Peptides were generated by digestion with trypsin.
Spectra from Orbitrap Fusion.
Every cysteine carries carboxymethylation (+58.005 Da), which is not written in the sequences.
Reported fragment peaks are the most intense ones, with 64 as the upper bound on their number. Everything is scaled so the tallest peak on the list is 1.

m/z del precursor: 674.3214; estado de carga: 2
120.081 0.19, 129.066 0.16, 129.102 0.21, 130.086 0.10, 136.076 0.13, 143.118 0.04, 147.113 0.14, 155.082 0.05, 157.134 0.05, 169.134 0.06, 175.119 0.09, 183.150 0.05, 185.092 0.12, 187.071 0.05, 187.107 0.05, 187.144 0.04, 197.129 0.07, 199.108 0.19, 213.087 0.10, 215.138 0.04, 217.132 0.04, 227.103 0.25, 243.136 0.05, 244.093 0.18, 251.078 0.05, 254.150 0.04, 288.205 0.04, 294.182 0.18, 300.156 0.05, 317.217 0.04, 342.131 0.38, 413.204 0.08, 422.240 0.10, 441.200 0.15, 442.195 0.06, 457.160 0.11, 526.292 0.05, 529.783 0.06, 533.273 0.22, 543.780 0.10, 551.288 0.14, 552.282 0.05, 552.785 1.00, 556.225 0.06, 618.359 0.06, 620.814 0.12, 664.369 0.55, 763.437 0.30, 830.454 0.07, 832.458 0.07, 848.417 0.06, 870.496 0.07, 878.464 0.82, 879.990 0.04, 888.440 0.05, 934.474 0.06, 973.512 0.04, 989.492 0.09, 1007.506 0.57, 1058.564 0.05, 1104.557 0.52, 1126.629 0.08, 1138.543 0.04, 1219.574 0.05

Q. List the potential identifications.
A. GADPEDVIT(fo)GAFK
Confidence: fairly high
Next best: n/a

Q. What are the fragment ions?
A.
imm. F: 120.08
b2: 129.07
y1-H2O: 129.10
y1-NH3: 130.09
y1: 147.11
DP-CO internal: 185.09
AD internal: 187.07
PE-CO internal: 199.11
DP internal: 213.09
IT(fo)-CO internal: 215.14
PE internal: 227.10
IT(fo) internal: 243.14
b3: 244.09
y2: 294.18
IT(fo)G internal: 300.16
DPE internal: 342.13
y4: 422.24
PEDV internal: 441.20
DPED internal: 457.16
y5-H2O: 533.27
y10-H2O^2: 543.78
y5: 551.29
y10^2: 552.79
y6: 664.37
y7: 763.44
y8: 878.46
y9-H2O: 989.49
y9: 1007.51
y10: 1104.56

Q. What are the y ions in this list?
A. y1, y2, y4, y5, y6, y7, y8, y9 and y10.

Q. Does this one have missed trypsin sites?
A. Zero.

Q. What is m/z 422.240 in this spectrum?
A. At m/z 422.240: y4, corresponding to the last 4 residues (GAFK), charge 1+.

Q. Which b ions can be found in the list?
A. b2 and b3.